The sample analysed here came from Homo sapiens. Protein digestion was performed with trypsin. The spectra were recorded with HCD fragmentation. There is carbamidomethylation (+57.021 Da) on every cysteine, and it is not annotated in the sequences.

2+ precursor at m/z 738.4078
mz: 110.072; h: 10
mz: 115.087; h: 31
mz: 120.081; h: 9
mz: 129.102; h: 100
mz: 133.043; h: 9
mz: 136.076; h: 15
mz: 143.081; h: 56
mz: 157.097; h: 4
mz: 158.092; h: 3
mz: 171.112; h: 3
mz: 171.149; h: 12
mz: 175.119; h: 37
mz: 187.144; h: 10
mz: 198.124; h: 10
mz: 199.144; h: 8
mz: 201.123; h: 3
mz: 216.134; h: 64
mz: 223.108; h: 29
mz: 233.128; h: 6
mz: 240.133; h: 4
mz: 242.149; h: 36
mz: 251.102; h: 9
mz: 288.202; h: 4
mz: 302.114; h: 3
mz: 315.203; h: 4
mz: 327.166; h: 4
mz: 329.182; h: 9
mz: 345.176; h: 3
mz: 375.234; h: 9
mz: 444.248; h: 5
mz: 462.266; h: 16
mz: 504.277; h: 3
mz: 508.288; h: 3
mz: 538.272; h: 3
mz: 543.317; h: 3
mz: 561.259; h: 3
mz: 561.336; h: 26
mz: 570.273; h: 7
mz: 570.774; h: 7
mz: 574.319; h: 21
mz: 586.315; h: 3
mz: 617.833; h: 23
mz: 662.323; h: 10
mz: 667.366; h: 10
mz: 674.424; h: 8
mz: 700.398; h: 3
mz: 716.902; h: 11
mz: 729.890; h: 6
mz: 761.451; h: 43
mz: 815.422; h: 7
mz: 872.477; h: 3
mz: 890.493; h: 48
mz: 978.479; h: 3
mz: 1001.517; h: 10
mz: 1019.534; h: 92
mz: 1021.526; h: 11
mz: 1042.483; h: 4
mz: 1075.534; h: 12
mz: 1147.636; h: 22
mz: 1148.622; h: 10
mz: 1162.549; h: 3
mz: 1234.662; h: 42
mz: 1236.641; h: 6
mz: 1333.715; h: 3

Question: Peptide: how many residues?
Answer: The peptide has 13 residues.

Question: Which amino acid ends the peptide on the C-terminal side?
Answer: It is arginine (R).

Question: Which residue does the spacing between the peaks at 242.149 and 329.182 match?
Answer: The observed gap, 87.033, agrees with the residue mass of serine (S), 87.032.

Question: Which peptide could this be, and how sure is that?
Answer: [+43.0058]-VVSKEESIVSSLR, very high

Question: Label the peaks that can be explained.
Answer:
175.119 → y1
288.202 → y2
375.234 → y3
462.266 → y4
561.336 → y5
674.424 → y6
761.451 → y7
890.493 → y8
1019.534 → y9
1147.636 → y10
574.319 → y10++
1234.662 → y11
617.833 → y11++
667.366 → y12++
143.081 → b1
242.149 → b2
329.182 → b3
586.315 → b5
158.092 → y1-NH3
872.477 → y8-H2O
1001.517 → y9-H2O
115.087 → a1
729.890 → prec-NH3++
198.124 → int SK-H2O
201.123 → int SI
216.134 → int SK
315.203 → int VSK
327.166 → int SKE-H2O
345.176 → int SKE
444.248 → int VSKE

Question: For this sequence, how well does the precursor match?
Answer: Error in ppm: +1.3 (calculated m/z 738.4068).

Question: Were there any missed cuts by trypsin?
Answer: Number missed: 1, directly after K4.